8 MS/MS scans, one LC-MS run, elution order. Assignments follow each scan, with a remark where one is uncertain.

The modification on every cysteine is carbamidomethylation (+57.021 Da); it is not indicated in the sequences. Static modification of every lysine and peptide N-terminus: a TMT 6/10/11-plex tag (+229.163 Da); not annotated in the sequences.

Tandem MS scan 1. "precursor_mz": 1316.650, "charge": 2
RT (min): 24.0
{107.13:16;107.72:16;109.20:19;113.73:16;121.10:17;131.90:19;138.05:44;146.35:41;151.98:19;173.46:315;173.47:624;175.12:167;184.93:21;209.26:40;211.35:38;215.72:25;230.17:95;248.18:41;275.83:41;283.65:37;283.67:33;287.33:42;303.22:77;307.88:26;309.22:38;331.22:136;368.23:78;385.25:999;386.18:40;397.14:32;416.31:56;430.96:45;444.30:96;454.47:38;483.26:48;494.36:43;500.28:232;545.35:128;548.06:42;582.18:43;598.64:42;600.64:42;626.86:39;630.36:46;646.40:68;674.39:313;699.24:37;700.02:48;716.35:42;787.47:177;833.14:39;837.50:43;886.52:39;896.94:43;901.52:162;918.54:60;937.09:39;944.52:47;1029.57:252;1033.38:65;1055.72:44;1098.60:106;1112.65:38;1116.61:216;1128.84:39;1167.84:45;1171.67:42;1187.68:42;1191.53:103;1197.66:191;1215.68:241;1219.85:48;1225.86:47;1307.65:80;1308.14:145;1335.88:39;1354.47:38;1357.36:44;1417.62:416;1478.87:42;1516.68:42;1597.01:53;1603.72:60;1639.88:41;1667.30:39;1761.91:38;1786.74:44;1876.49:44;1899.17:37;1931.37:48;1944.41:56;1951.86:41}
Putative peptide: TLTELNQSVPESECVTDDPIR (prob. 99%)
Elemental formula: C107[13C]4H183N28[15N]O42S | Theoretical neutral mass: 2631.2901 Da | Backbone bonds with an ion: 14 of 20 | Species: Chaetomium thermophilum | Observed mass: 2631.285 Da | Stretches of unproven order: P10-E11, S12-V15, T16-D17, P19-I20
Fragment matches:
y1 175.12
cleaved tag 230.17
a1 303.22
b1 331.22
y3-NH3 368.23
y3 385.25
a2 416.31
b2 444.30
y4-NH3 483.26
y4 500.28
b3 545.35
a4 646.40
b4 674.39
y6 716.35
b5 787.47
b6 901.52
b7 1029.57
b8-H2O 1098.60
b8 1116.61
a9 1187.68
y10 1191.53
b9-H2O 1197.66
b9 1215.68
precursor-H2O++ 1307.65
precursor-NH3++ 1308.14
y12 1417.62
y13 1516.68
y14 1603.72

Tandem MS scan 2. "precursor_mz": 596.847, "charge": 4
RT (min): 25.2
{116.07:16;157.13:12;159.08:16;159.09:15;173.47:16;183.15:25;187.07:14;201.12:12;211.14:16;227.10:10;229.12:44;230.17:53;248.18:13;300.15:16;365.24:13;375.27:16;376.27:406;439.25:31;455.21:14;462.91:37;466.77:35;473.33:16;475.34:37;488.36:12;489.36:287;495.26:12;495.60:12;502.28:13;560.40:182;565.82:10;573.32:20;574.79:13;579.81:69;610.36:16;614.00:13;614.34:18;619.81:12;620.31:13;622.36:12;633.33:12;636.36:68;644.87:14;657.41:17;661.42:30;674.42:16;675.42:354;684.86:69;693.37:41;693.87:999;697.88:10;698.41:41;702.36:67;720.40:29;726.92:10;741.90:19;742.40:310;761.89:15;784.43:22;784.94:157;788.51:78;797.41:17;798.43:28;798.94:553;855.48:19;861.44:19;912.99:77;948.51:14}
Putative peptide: SHRPPQPELDPLIDALK (prob. 99%)
Elemental formula: C102[13C]8H180N26[15N]2O30 | Theoretical neutral mass: 2383.3629 Da | Backbone bonds with an ion: 11 of 16 | Species: Chaetomium thermophilum | Observed mass: 2383.359 Da | Stretches of unproven order: S1-R3, P4-Q6, P7-E8
Fragment matches:
int(DA-CO) 159.08
int(PL-CO) 183.15
int(DA) 187.07
int(LD-CO) 201.12
int(PL) 211.14
int(PE) 227.10
int(LD) 229.12
cleaved tag 230.17
int(IDA) 300.15
y1 376.27
int(LDPL) 439.25
int(PELD) 455.21
b10+++ 462.91
b6++ 466.77
y2 489.36
b11+++ 495.26
b11+++ 13C 495.60
y3 560.40
b8++ 579.81
b3 610.36
b9++ 636.36
y4-H2O 657.41
y4 675.42
b10-H2O++ 684.86
b10++ 693.87
b11++ 742.40
y5 788.51
b12++ 798.94
b13++ 855.48
b14++ 912.99
b15++ 948.51

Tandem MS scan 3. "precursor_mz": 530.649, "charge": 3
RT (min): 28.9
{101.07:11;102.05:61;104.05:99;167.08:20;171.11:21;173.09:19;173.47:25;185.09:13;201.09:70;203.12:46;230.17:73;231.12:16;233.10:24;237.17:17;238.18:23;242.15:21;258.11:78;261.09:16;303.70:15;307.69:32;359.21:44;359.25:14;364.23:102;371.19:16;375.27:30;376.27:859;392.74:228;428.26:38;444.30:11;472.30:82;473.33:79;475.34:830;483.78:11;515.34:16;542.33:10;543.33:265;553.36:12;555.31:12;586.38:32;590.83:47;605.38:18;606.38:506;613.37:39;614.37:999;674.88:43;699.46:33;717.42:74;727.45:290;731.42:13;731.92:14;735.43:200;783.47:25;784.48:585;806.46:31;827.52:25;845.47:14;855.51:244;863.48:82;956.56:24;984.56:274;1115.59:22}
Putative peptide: ELAALGAEMVK (prob. 99%)
Elemental formula: C65[13C]8H126N14[15N]2O20S | Theoretical neutral mass: 1588.9264 Da | Backbone bonds with an ion: 10 of 10 | Species: Chaetomium thermophilum | Observed mass: 1588.925 Da | Stretches of unproven order: none
Fragment matches:
imm(E) 102.05
imm(M) 104.05
int(LG) 171.11
int(AE-CO) 173.09
int(AE) 201.09
int(MV-CO) 203.12
cleaved tag 230.17
int(MV) 231.12
int(EM-CO) 233.10
y2++ 238.18
int(ALG) 242.15
int(GAE) 258.11
int(EM) 261.09
y3++ 303.70
b1 359.21
y1-NH3 359.25
int(LGAE) 371.19
y1 376.27
a2 444.30
b2 472.30
y2 475.34
a3 515.34
b3 543.33
a4 586.38
y3 606.38
b4 614.37
a5 699.46
y4-H2O 717.42
b5 727.45
y4 735.43
b6 784.48
y5 806.46
a7 827.52
y6-H2O 845.47
b7 855.51
y6 863.48
a8 956.56
b8 984.56
b9 1115.59

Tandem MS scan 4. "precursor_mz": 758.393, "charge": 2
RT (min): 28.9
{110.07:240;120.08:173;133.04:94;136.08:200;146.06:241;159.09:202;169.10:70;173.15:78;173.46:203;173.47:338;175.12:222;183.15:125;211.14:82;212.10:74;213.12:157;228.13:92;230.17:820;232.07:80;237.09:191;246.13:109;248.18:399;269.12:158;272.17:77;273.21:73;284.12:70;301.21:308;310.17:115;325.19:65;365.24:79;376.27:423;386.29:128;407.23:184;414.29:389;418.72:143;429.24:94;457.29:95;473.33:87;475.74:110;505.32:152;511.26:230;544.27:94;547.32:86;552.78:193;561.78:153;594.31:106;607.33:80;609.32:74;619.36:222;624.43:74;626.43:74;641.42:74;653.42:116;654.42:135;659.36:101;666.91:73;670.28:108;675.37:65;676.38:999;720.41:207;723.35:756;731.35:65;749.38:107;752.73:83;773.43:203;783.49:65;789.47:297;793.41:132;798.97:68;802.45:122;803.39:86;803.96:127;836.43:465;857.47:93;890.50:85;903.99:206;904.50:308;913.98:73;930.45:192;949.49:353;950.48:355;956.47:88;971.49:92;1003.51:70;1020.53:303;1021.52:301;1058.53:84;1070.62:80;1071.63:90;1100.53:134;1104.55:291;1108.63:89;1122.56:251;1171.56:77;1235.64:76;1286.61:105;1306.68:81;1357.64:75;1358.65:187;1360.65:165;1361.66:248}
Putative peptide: WETFYNTVAR (prob. 80%); another sequence or form (prob. 20%)
Observed mass: 1514.771 Da
Fragment matches:
imm(F) 120.08
imm(Y) 136.08
imm(W) 159.09
y1 175.12
cleaved tag 230.17
y4-NH3 429.24
precursor-H2O++ 749.38
b4 793.41
b5 956.47
y8 971.49
y9 1100.53
b7 1171.56

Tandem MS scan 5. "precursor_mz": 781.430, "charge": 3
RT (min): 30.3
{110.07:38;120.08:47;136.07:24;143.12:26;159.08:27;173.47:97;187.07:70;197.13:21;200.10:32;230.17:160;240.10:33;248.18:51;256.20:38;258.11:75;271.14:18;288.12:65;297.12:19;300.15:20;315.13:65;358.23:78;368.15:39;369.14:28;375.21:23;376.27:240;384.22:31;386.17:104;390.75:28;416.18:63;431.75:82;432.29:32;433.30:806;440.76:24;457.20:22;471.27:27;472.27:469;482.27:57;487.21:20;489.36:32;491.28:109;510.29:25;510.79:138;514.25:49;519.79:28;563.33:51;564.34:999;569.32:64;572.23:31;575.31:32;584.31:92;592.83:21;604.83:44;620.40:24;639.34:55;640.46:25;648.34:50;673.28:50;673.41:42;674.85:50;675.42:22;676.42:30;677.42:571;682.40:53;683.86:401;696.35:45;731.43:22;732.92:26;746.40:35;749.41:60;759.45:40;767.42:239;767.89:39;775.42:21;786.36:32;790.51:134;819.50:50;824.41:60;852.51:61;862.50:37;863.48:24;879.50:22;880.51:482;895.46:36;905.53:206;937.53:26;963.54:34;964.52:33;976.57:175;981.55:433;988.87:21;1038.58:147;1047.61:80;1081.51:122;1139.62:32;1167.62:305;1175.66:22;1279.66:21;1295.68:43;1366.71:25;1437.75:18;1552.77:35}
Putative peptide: QNPPTLTGEQAADLIMGK (prob. 99%)
Elemental formula: C96[13C]8H174N24[15N]2O32S | Theoretical neutral mass: 2341.2717 Da | Backbone bonds with an ion: 16 of 17 | Species: Chaetomium thermophilum | Observed mass: 2341.268 Da | Stretches of unproven order: P4-T5
Fragment matches:
int(TG) 159.08
int(GE) 187.07
int(QA) 200.10
cleaved tag 230.17
int(EQ-H2O) 240.10
int(EQ) 258.11
int(QAA) 271.14
int(TGE) 288.12
int(GEQ-H2O) 297.12
int(ADL) 300.15
int(GEQ) 315.13
b1 358.23
y1 376.27
int(GEQA) 386.17
int(TGEQ) 416.18
y2 433.30
b2 472.27
int(PPTLT) 510.29
y3 564.34
b3 569.32
y4 677.42
b5-H2O 749.41
b5 767.42
precursor-H2O+++ 775.42
y5 790.51
a6 852.51
b6-H2O 862.50
b6-NH3 863.48
b6 880.51
y6 905.53
b7-H2O 963.54
b7-NH3 964.52
y7 976.57
b7 981.55
b8 1038.58
y8 1047.61
b9 1167.62
y9 1175.66
b10 1295.68
b11 1366.71
b12 1437.75
b13 1552.77

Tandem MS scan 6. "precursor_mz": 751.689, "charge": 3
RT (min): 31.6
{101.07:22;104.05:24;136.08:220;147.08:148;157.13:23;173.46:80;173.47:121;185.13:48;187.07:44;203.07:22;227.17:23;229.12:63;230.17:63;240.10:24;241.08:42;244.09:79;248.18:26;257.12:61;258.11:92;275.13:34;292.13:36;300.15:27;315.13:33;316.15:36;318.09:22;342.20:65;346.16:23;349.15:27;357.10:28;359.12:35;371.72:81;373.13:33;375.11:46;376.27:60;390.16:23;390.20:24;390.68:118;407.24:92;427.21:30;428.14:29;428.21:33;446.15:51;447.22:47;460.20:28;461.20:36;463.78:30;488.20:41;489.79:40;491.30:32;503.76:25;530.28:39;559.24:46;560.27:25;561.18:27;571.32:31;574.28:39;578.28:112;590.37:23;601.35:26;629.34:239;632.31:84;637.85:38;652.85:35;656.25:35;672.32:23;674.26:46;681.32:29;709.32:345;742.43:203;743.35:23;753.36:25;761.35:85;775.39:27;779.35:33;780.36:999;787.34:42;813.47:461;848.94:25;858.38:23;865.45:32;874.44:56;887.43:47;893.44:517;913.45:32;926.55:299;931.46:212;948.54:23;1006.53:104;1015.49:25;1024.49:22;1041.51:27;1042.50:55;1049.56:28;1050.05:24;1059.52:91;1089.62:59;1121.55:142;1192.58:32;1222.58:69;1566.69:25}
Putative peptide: CSTMAILDAGDSDILADQQ (prob. 99%)
Elemental formula: C89[13C]4H154N23[15N]O36S2 | Theoretical neutral mass: 2252.0504 Da | Backbone bonds with an ion: 14 of 18 | Species: Chaetomium thermophilum | Observed mass: 2252.045 Da | Stretches of unproven order: S2-T3, G10-D13
Fragment matches:
imm(Q) 101.07
imm(M) 104.05
y1 147.08
cleaved tag 230.17
int(DAG) 244.09
y2-H2O 257.12
y2-NH3 258.11
y2 275.13
int(LDA) 300.15
int(ADQ) 315.13
int(SDI) 316.15
int(DSD) 318.09
int(ILD) 342.20
int(DAGD) 359.12
y3-NH3 373.13
int(GDSD) 375.11
y3 390.16
b1 390.20
int(LADQ) 428.21
y4 461.20
b3-H2O 560.27
y5 574.28
b3 578.28
a4 681.32
b4 709.32
b5 780.36
a6 865.45
b6 893.44
b7 1006.53
b8 1121.55
b9 1192.58
b13 1566.69

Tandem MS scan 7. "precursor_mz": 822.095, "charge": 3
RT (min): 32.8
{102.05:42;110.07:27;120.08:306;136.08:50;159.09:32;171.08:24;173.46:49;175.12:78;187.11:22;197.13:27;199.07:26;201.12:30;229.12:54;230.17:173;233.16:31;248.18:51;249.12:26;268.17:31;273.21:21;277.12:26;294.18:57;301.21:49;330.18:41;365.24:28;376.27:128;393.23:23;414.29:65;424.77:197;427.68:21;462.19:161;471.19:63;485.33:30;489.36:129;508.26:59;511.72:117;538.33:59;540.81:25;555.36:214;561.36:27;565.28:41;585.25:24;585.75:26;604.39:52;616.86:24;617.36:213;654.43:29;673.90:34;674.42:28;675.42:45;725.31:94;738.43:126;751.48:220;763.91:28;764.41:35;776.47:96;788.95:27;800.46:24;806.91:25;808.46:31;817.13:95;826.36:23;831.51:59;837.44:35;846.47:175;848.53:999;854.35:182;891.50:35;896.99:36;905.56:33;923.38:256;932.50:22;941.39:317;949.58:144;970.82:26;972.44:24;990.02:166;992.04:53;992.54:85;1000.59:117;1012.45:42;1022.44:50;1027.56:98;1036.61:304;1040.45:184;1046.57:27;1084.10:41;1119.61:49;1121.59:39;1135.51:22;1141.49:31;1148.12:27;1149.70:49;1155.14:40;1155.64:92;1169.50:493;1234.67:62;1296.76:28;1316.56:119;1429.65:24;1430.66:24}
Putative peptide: YNGCESVEFLSTPPVPGLLR (prob. 99%)
Elemental formula: C108[13C]4H175N26[15N]O33S | Theoretical neutral mass: 2463.2671 Da | Backbone bonds with an ion: 10 of 19 | Species: Chaetomium thermophilum | Observed mass: 2463.263 Da | Stretches of unproven order: N2-E8, P16-L19
Fragment matches:
imm(E) 102.05
imm(F) 120.08
imm(Y) 136.08
y1 175.12
cleaved tag 230.17
int(PGL) 268.17
int(PPV) 294.18
a1 365.24
b1 393.23
y8++ 424.77
y5-NH3 538.33
y5 555.36
y6 654.43
y7 751.48
y8-NH3 831.51
y8 848.53
b6-NH3 923.38
y9 949.58
b7-NH3 1022.44
y10 1036.61
y11 1149.70
y12 1296.76

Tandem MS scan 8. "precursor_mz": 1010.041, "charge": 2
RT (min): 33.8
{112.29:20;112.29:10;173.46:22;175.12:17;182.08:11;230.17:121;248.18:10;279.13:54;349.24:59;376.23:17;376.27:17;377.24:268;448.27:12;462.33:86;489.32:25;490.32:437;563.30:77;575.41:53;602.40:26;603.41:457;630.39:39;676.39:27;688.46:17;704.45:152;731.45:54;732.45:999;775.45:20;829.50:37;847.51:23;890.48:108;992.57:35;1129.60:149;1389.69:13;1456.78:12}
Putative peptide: FADIVDPTWDLTLQR (prob. 99%)
Elemental formula: C90[13C]4H144N21[15N]O27 | Theoretical neutral mass: 2018.0676 Da | Backbone bonds with an ion: 8 of 14 | Species: Chaetomium thermophilum | Observed mass: 2018.067 Da | Stretches of unproven order: P7-D10, L11-Q14
Fragment matches:
y1 175.12
cleaved tag 230.17
a1 349.24
b1 377.24
b2 448.27
b3 563.30
y5 630.39
b4 676.39
b5 775.45
b6 890.48
y9 1129.60
b10 1389.69
y12 1456.78

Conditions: Organism(s): Thermochaetoides thermophila. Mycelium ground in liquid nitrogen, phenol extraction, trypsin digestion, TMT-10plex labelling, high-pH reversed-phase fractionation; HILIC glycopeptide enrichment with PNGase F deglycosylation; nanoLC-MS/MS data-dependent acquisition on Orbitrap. The digestion used trypsin. Fragment spectra were generated by HCD and measured on Q Exactive Plus.